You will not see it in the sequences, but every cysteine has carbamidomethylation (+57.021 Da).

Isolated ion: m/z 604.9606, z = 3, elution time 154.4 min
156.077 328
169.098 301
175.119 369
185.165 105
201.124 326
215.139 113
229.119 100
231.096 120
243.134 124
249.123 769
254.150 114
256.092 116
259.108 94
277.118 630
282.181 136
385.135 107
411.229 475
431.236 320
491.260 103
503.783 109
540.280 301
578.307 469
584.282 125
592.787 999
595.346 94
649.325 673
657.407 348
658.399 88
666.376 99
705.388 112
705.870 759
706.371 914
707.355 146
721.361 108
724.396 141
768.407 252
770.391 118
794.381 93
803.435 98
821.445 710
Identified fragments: no assignments
Plausible peptides: unknown

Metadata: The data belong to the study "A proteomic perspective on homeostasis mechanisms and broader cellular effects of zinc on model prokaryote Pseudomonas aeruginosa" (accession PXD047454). This sample is of Pseudomonas aeruginosa PAO1 origin. Experimental condition: material: cells; medium: M9 minimal medium; time: 16 h (mid-log phase). Enzymatic digestion was performed using trypsin. Instrument: Q Exactive.